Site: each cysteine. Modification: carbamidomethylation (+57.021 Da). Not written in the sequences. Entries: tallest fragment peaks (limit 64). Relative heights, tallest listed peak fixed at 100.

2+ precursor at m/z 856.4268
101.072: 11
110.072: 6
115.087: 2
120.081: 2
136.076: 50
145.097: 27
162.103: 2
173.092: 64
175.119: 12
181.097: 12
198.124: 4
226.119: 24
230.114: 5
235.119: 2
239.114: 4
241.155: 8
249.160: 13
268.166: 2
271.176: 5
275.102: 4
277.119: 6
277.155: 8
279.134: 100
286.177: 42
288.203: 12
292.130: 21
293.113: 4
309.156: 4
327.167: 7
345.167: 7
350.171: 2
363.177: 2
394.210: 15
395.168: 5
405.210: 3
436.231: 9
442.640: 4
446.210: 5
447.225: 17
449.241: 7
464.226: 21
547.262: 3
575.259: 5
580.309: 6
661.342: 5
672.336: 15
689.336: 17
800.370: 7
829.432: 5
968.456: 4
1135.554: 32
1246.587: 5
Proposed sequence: TAIYQPQTHPQPAPY 0.99
PTMs: none; Chemical formula: C79H114N20O23; Calculated mass: 1710.8366 Da; Error: +1.4 ppm; Explained intensity: 79%; Cleavages seen: 8 of 14; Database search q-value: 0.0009; From protein: Fibronectin (Fn1, P11276); Residues: 291-305; Cleavage: one end was not made by the enzyme; Order not shown by the fragments: T1-A2, P6-H9, P10-Q11, P14-Y15
Fragment ions: 101.072 (imm Q); 110.072 (imm H); 136.076 (imm Y); 145.097 (a2); 173.092 (b2); 198.124 (int QP-CO); 226.119 (int QP); 230.114 (int QT); 235.119 (int HP); 239.114 (int TH); 249.160 (int IY-CO); 268.166 (b3-H2O); 277.155 (int IY); 279.134 (y2); 286.177 (b3); 292.130 (int YQ); 309.156 (int PQT-H2O); 327.167 (int PQT); 350.171 (y3); 363.177 (int HPQ); 394.210 (int PQPA); 447.225 (y4); 449.241 (b4); 464.226 (int PQTH); 672.336 (y6); 689.336 (int PQTHPQ); 1135.554 (y10); 1246.587 (y11-NH3)

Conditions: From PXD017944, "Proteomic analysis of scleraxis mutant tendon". The sample was obtained from Mus musculus. Sample details: material: plantaris tendon; genotype: wild type; treatment: mechanical overload; time: 14 days overload; extract: 4 M guanidine-HCl soluble fraction. Proteins were proteolysed with trypsin. MS used: Q Exactive.